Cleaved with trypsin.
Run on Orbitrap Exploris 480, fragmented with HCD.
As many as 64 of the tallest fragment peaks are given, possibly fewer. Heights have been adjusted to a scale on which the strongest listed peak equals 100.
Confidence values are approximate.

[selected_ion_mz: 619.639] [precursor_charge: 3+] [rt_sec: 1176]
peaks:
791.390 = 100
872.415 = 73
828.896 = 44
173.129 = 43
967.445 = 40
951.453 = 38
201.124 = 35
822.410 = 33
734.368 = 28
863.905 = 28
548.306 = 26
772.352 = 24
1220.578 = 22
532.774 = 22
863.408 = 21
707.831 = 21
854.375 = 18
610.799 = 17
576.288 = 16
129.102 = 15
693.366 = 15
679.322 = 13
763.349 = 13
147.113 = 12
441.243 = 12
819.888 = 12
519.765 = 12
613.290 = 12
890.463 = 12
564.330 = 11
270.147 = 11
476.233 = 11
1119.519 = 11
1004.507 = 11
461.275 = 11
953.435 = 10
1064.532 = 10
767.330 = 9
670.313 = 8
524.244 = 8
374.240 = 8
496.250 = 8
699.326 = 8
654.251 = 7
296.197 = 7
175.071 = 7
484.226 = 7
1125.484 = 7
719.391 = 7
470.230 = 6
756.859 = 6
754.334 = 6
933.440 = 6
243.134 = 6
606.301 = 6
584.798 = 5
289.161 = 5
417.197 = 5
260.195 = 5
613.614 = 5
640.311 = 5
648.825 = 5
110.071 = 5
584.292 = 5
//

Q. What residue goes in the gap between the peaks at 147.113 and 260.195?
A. The spacing comes out at 113.082. That corresponds to leucine or isoleucine (L/I), residue mass 113.084.

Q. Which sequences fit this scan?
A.
1. ISIEGHTDNVGDASSNLK: very strong, 99%

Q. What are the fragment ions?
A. y1 at 147.113, y2 at 260.195, y3 at 374.240, y4 at 461.275, y5 at 548.306, y7 at 734.368, y8 at 791.390, y9 at 890.463, y10 at 1004.507, y11 at 1119.519, y12 at 1220.578, y12^2+ at 610.799, y13^2+ at 679.322, y14^2+ at 707.831, y15^2+ at 772.352, y16^2+ at 828.896, y17^2+ at 872.415, b2 at 201.124, b9 at 967.445, b9^2+ at 484.226, y1-H2O at 129.102, y13-H2O^2+ at 670.313, y14-NH3^2+ at 699.326, y15-H2O^2+ at 763.349, y16-H2O^2+ at 819.888, y17-H2O^2+ at 863.408, y17-NH3^2+ at 863.905, b3-H2O at 296.197, a2 at 173.129, int IE at 243.134, H immonium at 110.071
Likely also present: SSLEEEFKNR, 2+, precursor 619.80. Ions: b2 at 175.071, y2 at 289.161, b4 at 417.197, y4 at 564.330, y5 at 693.366, y6 at 822.410, y7 at 951.453, y8 at 1064.532